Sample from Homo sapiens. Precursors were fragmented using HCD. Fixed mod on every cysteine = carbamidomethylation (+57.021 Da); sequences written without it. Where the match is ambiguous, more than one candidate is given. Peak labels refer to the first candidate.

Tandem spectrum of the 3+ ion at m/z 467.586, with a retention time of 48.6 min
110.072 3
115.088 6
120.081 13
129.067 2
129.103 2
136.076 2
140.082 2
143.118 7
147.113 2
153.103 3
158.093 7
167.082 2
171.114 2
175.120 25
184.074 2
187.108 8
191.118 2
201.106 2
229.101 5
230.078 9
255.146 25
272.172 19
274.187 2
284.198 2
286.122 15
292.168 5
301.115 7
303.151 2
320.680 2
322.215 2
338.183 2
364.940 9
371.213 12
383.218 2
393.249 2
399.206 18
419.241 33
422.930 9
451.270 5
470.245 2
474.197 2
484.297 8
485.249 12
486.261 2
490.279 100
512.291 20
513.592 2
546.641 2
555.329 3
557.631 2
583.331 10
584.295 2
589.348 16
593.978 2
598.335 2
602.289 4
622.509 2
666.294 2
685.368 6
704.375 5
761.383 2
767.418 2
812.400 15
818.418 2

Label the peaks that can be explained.
175.120: y1
272.172: y2
419.241: y3
490.279: y4
589.348: y5
704.375: y6
818.418: y8
229.101: b2
286.122: b3
399.206: b4
512.291: b5
583.331: b6
812.400: b9
158.093: y1-NH3
255.146: y2-NH3
201.106: a2
371.213: a4
484.297: a5
555.329: a6
129.067: int(AG)
143.118: int(GL-CO)
171.114: int(GL)
230.078: int(GGD)
284.198: int(GLL)
301.115: int(AGGD)
120.081: imm(F)

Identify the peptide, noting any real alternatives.
1) PMGLLAGGDVAFPR [99%]

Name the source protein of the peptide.
Phosphoethanolamine/phosphocholine phosphatase (PHOSPHO1, Q8TCT1), residues 210 to 223.